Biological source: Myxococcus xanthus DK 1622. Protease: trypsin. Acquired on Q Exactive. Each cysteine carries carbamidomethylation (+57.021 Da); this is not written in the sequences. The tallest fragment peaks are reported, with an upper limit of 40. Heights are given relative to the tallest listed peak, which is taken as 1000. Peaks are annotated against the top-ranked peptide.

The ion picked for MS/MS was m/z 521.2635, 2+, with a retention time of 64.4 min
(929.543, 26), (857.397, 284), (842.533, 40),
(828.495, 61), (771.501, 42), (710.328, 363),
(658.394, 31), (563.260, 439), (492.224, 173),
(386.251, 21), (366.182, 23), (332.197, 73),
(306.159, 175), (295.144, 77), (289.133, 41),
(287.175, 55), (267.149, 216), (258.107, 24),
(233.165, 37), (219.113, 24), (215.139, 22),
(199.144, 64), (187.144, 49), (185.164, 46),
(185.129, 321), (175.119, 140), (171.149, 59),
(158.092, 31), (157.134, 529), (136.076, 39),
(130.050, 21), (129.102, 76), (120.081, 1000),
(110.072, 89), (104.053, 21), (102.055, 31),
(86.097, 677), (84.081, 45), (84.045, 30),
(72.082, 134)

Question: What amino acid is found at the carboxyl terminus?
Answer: Arginine, written R.

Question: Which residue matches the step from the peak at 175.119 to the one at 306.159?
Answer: The gap is 131.040, which matches methionine (M), residue mass 131.040.

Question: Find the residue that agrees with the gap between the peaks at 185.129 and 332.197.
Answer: The two peaks differ by 147.068; this matches phenylalanine (F), residue mass 147.068.

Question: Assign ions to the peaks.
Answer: 84.045 [Imm-E-H2O]; 86.097 [Imm-L/I]; 102.055 [Imm-E]; 104.053 [Imm-M]; 120.081 [Imm-F]; 157.134 [a2]; 158.092 [y1-NH3]; 175.119 [y1]; 185.129 [b2]; 219.113 [int(FA)]; 258.107 [int(AGE)]; 267.149 [int(FF-CO)]; 289.133 [y2-NH3]; 295.144 [int(FF)]; 306.159 [y2]; 332.197 [b3]; 366.182 [int(FFA)]; 492.224 [y4]; 563.260 [y5]; 710.328 [y6]; 857.397 [y7]

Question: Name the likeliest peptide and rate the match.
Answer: ALFFAGEMR
ID confidence: almost certain
Alternatives: -

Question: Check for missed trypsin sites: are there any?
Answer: None present.

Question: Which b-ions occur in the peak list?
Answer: b2 and b3.

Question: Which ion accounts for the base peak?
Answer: m/z 120.081 is assigned as Imm-F, that is, the immonium ion of phenylalanine.

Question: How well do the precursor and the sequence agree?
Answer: Calculated m/z: 521.2629; error: +1.1 ppm.